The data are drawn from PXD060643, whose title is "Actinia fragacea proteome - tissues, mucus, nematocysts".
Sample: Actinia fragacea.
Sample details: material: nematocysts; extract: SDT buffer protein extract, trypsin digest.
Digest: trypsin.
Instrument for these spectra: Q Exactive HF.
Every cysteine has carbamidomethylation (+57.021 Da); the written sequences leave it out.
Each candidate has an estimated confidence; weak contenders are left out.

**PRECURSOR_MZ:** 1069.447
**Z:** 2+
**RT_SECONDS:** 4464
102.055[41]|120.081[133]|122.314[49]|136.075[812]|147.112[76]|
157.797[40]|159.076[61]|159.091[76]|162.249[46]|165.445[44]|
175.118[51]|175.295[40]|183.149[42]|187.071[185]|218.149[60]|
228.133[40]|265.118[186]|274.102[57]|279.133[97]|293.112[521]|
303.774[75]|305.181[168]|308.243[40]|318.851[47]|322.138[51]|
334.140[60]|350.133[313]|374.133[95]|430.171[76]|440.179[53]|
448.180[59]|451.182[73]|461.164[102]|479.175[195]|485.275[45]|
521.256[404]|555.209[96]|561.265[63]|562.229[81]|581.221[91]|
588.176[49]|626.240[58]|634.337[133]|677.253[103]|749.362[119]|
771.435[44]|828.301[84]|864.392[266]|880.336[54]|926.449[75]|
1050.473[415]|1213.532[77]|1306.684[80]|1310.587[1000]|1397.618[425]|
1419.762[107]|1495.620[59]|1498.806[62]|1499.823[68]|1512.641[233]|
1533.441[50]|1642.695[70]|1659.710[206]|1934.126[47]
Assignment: GEYEFDSPYWDDISESAK
Match probability: 99%
Modifications: none | Molecular formula: C96H128N20O36 | Backbone bonds with an ion: 15 of 17 | Measured neutral mass: 2136.879 Da | Order not fixed by the main ion series: G1-E2, S14-E15
Peak labels: y11 = 1310.587, immonium Y = 136.075, internal EY = 293.112, y12 = 1397.618, y9 = 1050.473, y5 = 521.256, b3 = 350.133, y8 = 864.392, y13 = 1512.641, y14 = 1659.710, b4 = 479.175, internal EY-CO = 265.118, b2 = 187.071, y3 = 305.181, immonium F = 120.081, y6 = 634.337, y7 = 749.362, internal PYWDD = 677.253, b4-H2O = 461.164, internal YEFD = 555.209, b7 = 828.301, internal PYWD = 562.229, y10 = 1213.532, y1 = 147.112, immonium W = 159.091, a4 = 451.182, y14-NH3 = 1642.695, a2 = 159.076, y2 = 218.149, y13-NH3 = 1495.620, b5 = 626.240, internal YEF = 440.179, a3 = 322.138, immonium E = 102.055